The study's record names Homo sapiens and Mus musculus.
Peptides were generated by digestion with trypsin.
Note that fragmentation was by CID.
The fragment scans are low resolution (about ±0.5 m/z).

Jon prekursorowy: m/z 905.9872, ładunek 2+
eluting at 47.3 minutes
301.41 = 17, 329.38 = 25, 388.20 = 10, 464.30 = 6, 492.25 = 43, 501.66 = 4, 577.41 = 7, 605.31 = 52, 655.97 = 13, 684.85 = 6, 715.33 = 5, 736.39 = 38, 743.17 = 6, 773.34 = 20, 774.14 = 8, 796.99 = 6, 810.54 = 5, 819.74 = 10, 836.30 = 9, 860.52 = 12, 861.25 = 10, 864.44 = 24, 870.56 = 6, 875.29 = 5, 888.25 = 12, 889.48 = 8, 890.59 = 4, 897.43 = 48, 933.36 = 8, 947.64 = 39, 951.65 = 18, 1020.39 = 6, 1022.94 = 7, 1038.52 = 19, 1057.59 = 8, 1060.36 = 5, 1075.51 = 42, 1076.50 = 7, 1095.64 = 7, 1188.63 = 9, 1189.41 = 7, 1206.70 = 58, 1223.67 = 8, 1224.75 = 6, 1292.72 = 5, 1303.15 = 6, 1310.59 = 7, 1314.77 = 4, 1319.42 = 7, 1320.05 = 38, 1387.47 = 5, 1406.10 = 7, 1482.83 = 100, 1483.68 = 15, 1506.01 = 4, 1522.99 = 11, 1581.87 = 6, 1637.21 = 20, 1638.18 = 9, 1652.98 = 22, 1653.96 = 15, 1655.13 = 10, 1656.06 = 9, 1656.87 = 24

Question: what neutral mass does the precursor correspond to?
Neutral mass = 2 × (m/z − 1.00728) = 1809.960 Da.

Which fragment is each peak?
1482.83 y13, 1206.70 y11, 605.31 b3, 897.43 precursor-H2O++, 492.25 b2, 1075.51 y10, 947.64 y9, 1320.05 y12, 736.39 b4, 329.38 b1, 864.44 b5, 773.34 y7, 1038.52 b7, 951.65 b6, 301.41 a1, 1483.68 y13 M+1, 860.52 y8, 1522.99 b12, 388.20 y3, 1188.63 y11-H2O, 1223.67 b9, 1057.59 y10-H2O, 577.41 a3, 1310.59 b10, 1095.64 b8, 1076.50 y10 M+1, 464.30 a2, 1224.75 b9 M+1, 1292.72 b10-H2O, 1506.01 b12-NH3

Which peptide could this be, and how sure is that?
[TMT6plex]-VYLMQSSGQSIVNR (confidence 99%)